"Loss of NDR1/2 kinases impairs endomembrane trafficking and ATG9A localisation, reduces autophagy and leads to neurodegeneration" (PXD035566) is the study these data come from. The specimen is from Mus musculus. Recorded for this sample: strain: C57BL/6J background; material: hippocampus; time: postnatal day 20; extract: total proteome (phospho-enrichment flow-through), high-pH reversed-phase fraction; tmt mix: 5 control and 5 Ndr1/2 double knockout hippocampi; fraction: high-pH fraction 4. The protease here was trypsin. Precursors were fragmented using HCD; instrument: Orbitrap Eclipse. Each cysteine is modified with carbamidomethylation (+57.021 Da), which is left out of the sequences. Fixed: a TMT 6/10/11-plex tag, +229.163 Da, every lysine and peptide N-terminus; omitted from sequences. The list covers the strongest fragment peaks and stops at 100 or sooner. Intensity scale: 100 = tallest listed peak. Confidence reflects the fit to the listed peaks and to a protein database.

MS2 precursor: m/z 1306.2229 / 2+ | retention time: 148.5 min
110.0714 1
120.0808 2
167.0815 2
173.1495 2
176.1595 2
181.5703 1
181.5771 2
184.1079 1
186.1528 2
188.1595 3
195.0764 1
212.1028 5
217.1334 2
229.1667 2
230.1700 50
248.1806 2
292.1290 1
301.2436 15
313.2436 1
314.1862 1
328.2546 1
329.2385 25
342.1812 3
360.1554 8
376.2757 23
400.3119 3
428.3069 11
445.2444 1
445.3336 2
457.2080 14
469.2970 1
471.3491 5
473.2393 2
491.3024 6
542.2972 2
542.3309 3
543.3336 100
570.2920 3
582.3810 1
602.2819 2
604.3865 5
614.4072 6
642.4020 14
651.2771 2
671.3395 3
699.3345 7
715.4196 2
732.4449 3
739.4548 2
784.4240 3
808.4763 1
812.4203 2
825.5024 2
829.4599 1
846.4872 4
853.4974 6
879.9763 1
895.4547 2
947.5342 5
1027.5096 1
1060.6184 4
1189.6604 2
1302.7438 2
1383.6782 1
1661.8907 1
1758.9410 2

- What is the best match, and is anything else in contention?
  VVDVPNPPFDLELTNQLDK - 99%

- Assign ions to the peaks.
  - 376.2757: y1
- 491.3024: y2
- 604.3865: y3
- 732.4449: y4
- 846.4872: y5
- 947.5342: y6
- 1060.6184: y7
- 1189.6604: y8
- 1302.7438: y9
- 1661.8907: y12
- 1758.9410: y13
- 879.9763: y13^2+
- 329.2385: b1
- 428.3069: b2
- 543.3336: b3
- 642.4020: b4
- 739.4548: b5
- 853.4974: b6
- 715.4196: y4-NH3
- 829.4599: y5-NH3
- 301.2436: a1
- 400.3119: a2
- 614.4072: a4
- 825.5024: a6
- 184.1079: int PN-CO
- 212.1028: int PN
- 342.1812: int PPF
- 360.1554: int PFD
- 457.2080: int PPFD
- 473.2393: int PFDL
- 570.2920: int PPFDL
- 602.2819: int PFDLE
- 699.3345: int PPFDLE
- 120.0808: immonium F
- 230.1700: whole tag

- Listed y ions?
  y1, y2, y3, y4, y5, y6, y7, y8, y9, y12 and y13.

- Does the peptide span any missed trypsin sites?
  Missed cleavages: none.

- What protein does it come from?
  Isoform 2 of Neuronal cell adhesion molecule (Nrcam, Q810U4-2), residues 627 to 645.

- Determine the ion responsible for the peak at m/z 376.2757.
  The peak at m/z 376.2757 is y1: the last residue (K), charge 1+.